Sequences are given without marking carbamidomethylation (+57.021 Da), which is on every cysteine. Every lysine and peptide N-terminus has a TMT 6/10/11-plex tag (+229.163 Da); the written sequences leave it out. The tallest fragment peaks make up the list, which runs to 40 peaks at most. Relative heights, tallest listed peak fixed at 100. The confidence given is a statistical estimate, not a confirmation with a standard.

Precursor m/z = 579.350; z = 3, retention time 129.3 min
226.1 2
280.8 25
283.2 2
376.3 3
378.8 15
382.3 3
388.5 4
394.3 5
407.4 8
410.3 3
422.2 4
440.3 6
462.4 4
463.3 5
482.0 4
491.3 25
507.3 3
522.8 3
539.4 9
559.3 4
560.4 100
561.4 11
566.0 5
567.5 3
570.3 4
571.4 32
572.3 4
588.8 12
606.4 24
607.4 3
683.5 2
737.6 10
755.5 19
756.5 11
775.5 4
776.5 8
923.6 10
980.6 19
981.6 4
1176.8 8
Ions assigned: 280.8 = y3++, 376.3 = y1, 378.8 = y5++, 407.4 = y6++, 440.3 = b2-H2O, 462.4 = b7++, 463.3 = y2, 482.0 = b8-H2O++, 491.3 = y8++ or b8++, 539.4 = b9++, 560.4 = y3, 561.4 = y3 isotope, 571.4 = b3, 572.3 = b3 isotope, 588.8 = b10++, 737.6 = b5-H2O, 755.5 = b5, 756.5 = y5, 923.6 = b7, 980.6 = b8, 1176.8 = b10
Proposed sequence: DLLPSPAGPVPSK, probability 0.99
Molecular formula: C74[13C]8H136N16[15N]2O22 | Theoretical neutral mass: 1735.0286 Da | Explained intensity: 79% | Cleavages seen: 8 of 12 | From protein: AF4/FMR2 family member 4 (AFF4, Q9UHB7) | Protein positions: 810-822 | Organism: Homo sapiens | Neutral mass: 1735.028 Da | Residues the ladder does not order: D1-L3, P4-S5, P6-A7

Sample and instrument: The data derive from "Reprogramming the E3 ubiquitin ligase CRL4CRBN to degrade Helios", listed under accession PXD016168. The sample under study is from Homo sapiens. Conditions of this sample: run type: fraction series; strain: Jurkat; material: cells; health: T-cell acute lymphoblastic leukemia cell line; time: 4 hours; tmt channels: vehicle (DMSO) x3, ALV1 1 µM, ALV2 1 µM; fraction: 21. Proteolysis was carried out with trypsin. The spectra come from Orbitrap Fusion Lumos, and fragmentation was by CID. The fragment scans are low resolution (about ±0.5 m/z).